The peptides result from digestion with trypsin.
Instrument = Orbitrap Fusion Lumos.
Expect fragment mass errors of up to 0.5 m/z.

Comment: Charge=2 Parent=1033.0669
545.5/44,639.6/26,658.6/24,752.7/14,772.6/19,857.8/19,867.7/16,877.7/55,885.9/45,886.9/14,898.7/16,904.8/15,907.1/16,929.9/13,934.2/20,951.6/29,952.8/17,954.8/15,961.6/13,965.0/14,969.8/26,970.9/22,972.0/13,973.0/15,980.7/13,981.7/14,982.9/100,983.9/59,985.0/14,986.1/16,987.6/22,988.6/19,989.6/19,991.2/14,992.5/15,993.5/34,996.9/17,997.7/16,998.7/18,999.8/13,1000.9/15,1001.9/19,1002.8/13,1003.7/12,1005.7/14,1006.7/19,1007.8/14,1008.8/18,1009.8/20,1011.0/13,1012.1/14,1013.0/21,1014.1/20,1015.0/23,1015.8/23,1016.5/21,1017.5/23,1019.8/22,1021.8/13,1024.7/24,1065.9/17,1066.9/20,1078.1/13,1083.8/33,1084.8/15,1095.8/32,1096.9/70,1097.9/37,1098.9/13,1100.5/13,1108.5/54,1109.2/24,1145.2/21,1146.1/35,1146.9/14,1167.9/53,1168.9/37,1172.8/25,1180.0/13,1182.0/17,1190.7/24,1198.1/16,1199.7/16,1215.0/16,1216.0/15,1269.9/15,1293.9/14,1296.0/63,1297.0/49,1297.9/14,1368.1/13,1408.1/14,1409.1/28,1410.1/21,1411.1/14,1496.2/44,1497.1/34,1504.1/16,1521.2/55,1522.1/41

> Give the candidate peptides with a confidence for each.
WAQALSIQANPINLPVAMK
Certainty: near certain, 99%

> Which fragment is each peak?
- 545.5: y5
- 639.6: b6-H2O
- 658.6: y6
- 752.7: b7-H2O
- 772.6: y7
- 885.9: y8
- 886.9: y8 isotope
- 898.7: b8
- 904.8: y17++
- 969.8: b9
- 982.9: y9
- 983.9: y9 isotope
- 1083.8: b10
- 1084.8: b10 isotope
- 1096.9: y10
- 1097.9: y10 isotope
- 1167.9: y11
- 1168.9: y11 isotope
- 1293.9: b12
- 1296.0: y12
- 1297.0: y12 isotope
- 1408.1: b13
- 1409.1: y13
- 1410.1: y13 isotope
- 1496.2: y14
- 1497.1: y14 isotope
- 1504.1: b14-NH3
- 1521.2: b14
- 1522.1: b14 isotope